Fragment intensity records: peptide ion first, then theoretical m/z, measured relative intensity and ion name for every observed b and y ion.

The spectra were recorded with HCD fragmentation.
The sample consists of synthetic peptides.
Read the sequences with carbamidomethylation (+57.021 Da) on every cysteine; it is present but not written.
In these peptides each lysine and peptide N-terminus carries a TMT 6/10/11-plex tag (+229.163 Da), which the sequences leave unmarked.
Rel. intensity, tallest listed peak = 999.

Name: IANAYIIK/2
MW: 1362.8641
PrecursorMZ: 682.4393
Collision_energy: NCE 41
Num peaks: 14
343.2543 839 b1
376.2757 999 y1
414.2914 509 b2
489.3598 699 y2
528.3343 799 b3
599.3714 899 b4
602.4438 360 y3
762.4348 929 b5
765.5072 240 y4
836.5443 140 y5
875.5188 390 b6
950.5872 90 y6
988.6029 100 b7
1021.6243 200 y7

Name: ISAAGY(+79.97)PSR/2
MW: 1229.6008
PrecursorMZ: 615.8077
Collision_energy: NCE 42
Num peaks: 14
175.1190 999 y1
262.1510 50 y2
343.2543 579 b1
359.2037 410 y3
430.2863 430 b2
501.3234 410 b3
572.3605 380 b4
602.2334 50 y4
629.3820 879 b5
659.2549 160 y5
730.2920 170 y6
801.3291 170 y7
872.4117 300 b6
888.3611 340 y8

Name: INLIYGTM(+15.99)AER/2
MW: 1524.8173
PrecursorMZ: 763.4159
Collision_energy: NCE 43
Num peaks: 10
175.1190 879 y1
304.1616 100 y2
343.2543 539 b1
375.1987 180 y3
457.2972 919 b2
570.3813 999 b3
683.4653 739 b4
846.5287 160 b5
903.5501 160 b6
1004.5978 60 b7

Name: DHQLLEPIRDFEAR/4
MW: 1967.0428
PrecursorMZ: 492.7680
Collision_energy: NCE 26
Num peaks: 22
175.1190 34 y1
241.6317 121 b2²⁺
246.1561 241 y2
305.6609 964 b3²⁺
335.1822 34 y8³⁺
345.1971 86 b1
362.2030 448 b4²⁺
418.7450 103 b5²⁺
482.2561 568 b2
483.2663 258 b6²⁺
496.2719 34 y12³⁺
502.2696 655 y8²⁺
522.2671 52 y4
541.9583 34 y13³⁺
566.7909 413 y9²⁺
574.9719 69 b12³⁺
610.3146 121 b3
623.3329 999 y10²⁺
637.2940 34 y5
679.8750 655 y11²⁺
723.3987 34 b4
743.9042 121 y12²⁺

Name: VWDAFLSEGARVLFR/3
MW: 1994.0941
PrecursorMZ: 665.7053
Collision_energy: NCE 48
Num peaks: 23
175.1190 779 y1
322.1874 120 y2
329.2386 509 b1
345.7241 10 y5²⁺
381.2427 20 y6²⁺
409.7534 260 y7²⁺
435.2714 130 y3
474.2747 20 y8²⁺
515.3179 110 b2
517.7907 30 y9²⁺
534.3398 150 y4
574.3328 20 y10²⁺
630.3448 999 b3
647.8669 20 y11²⁺
683.3855 140 y12²⁺
701.3820 509 b4
731.3880 30 b11²⁺
740.8990 20 y13²⁺
818.4995 20 y7
833.9387 30 y14²⁺
848.4504 160 b5
961.5345 20 b6
1034.5741 10 y9

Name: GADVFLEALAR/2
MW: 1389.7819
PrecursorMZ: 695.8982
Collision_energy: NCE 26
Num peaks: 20
175.1190 440 y1
246.1561 40 y2
287.1917 70 b1
358.2288 90 b2
359.2401 30 y3
430.2773 609 y4
473.2557 999 b3
517.2875 120 y9²⁺
559.3198 30 y5
572.3242 140 b4
719.3926 180 b5
819.4723 130 y7
832.4766 130 b6
918.5407 739 y8
961.5192 500 b7
1032.5563 220 b8
1033.5676 170 y9
1104.6047 50 y10
1145.6404 140 b9
1216.6775 240 b10